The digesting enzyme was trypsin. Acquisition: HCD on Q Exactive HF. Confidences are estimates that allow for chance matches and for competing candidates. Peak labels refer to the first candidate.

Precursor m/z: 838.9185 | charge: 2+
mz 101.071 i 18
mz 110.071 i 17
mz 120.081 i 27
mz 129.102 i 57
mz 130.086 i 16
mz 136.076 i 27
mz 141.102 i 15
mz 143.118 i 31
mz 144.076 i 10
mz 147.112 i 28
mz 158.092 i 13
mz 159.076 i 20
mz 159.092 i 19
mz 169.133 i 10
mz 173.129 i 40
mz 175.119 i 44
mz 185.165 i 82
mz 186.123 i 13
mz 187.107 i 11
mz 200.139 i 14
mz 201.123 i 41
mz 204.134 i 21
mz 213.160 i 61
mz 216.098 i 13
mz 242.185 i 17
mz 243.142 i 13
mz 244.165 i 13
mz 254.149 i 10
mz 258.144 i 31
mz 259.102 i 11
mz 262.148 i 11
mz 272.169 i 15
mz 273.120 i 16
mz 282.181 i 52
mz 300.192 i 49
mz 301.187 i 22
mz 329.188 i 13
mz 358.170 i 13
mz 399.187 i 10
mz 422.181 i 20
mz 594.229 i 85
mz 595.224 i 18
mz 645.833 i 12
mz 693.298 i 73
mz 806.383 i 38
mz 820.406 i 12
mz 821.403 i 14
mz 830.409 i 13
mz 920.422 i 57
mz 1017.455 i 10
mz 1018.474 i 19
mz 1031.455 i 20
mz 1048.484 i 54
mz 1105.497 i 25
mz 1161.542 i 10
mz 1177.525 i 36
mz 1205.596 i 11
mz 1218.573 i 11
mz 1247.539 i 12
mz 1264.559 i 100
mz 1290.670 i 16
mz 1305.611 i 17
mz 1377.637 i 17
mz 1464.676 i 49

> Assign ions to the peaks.
175.119: y_1 +R
262.148: y_2 +S
422.181: y_3 +C[+57.0215]
594.229: y_4 +D[+57.0215]
693.298: y_5 +V
806.383: y_6 +L
920.422: y_7 +N
1048.484: y_8 +Q
1177.525: y_9 +E
1264.559: y_10 +S
1377.637: y_11 +L
1464.676: y_12 +S
213.160: b_2 +LV
300.192: b_3 +S
158.092: y_1-NH3
1031.455: y_8-NH3
1247.539: y_10-NH3
282.181: b_3-H2O
185.165: a_2
830.409: prec-NH3 2+
173.129: internal SL-CO
187.107: internal VS
201.123: internal SL
101.071: imm(Q)

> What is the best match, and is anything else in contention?
- LVSLSEQNLVD[+57.0215]C[+57.0215]SR (confidence 0.90)

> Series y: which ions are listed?
y1, y2, y3, y4, y5, y6, y7, y8, y9, y10, y11 and y12.

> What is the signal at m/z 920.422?
m/z 920.422 is y_7: the last 7 residues (NLVDCSR), charge 1+.